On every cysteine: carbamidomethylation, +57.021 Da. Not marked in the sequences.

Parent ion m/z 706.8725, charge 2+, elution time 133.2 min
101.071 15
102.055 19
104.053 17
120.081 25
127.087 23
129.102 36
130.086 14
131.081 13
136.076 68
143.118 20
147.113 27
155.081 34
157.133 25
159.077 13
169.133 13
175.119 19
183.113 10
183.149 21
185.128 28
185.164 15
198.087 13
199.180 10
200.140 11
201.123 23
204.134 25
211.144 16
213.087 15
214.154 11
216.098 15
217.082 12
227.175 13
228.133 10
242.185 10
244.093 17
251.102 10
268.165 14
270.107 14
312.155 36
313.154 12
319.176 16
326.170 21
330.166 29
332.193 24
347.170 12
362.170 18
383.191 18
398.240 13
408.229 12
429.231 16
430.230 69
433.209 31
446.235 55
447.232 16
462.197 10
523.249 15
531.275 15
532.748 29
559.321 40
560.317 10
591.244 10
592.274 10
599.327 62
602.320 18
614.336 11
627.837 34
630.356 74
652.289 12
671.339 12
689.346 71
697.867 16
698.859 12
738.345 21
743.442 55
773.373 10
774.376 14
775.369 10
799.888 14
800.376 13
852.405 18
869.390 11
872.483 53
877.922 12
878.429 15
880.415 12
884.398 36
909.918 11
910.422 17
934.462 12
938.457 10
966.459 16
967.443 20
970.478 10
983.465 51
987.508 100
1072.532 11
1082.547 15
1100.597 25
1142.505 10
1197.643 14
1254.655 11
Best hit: GTGPLDELAINGQK [99%]
Monoisotopic mass: 1411.7307 Da
Precursor mass error: -0.2 ppm
Backbone bonds with an ion: 11 of 13
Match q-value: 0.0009
Neutral mass: 1411.730 Da
Order not fixed by the main ion series: G1-T2, G12-Q13
Marked peaks:
Imm-Q	101.071
Imm-E	102.055
y1-H2O	129.102
y1-NH3	130.086
a2	131.081
y1	147.113
b2	159.077
b3-H2O	198.087
b3	216.098
internal GPL	268.165
b4	313.154
internal PLD	326.170
y3	332.193
internal GPLD	383.191
y4	446.235
b6-H2O	523.249
y5	559.321
y11(2+)	599.327
y12(2+)	627.837
y6	630.356
b7-H2O	652.289
precursor-H2O(2+)	697.867
y7	743.442
y8	872.483
y9-NH3	970.478
y9	987.508
y10	1100.597
y11	1197.643

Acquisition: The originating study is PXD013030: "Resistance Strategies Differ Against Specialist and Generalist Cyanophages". Peptides were produced with trypsin as the protease. Setup: Q Exactive, HCD.